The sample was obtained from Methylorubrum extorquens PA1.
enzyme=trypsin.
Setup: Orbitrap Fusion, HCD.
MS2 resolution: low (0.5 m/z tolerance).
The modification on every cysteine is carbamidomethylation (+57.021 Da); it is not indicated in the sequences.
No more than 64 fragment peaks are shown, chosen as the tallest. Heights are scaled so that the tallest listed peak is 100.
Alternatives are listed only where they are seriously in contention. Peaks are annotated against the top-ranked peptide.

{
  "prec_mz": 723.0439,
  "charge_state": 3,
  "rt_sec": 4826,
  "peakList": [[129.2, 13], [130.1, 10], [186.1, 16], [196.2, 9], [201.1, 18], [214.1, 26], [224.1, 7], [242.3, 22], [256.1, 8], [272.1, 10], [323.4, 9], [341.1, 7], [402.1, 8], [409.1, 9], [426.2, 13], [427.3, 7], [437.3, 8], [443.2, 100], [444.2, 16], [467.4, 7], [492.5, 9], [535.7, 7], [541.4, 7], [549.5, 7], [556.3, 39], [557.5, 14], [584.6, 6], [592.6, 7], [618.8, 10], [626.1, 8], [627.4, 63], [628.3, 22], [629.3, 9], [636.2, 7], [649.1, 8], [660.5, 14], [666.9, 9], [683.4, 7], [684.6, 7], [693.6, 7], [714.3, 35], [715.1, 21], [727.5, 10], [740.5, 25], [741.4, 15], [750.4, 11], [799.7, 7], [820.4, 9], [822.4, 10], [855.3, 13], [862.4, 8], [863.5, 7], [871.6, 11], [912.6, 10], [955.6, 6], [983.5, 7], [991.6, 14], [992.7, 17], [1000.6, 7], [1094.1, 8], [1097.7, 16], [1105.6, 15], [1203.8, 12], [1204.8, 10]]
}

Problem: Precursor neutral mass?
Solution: 2166.110 Da, from (m/z − 1.00728) × 3.

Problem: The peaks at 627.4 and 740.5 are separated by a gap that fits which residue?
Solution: It works out to 113.1, which fits leucine or isoleucine (L/I) (residue mass 113.1).

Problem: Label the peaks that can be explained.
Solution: 443.2 y_4, 627.4 y_6, 740.5 y_7, 871.6 y_8, 1000.6 y_9, 991.6 y_19++, 186.1 b_2, 912.6 b_9, 584.6 b_12++, 649.1 b_13++, 714.3 b_14++, 272.1 y_2-NH3, 426.2 y_4-NH3, 983.5 y_9-NH3, 556.3 y_5 or b_6, 444.2 y_4 isotope, 741.4 y_7 isotope

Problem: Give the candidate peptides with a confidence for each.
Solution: GKPASDQLDLAAEMLALPGNR, near certain

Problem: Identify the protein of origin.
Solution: Aminotransferase class I/II-fold pyridoxal phosphate-dependent enzyme (KEC54_03685, A0AAX3WJD6), residues 38 to 58 (shared; other genes: 2).

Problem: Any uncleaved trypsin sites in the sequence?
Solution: Missed cleavages: none.

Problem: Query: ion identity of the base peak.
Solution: The annotation at m/z 443.2 is y_4, which stands for the last 4 residues (PGNR), charge 1+.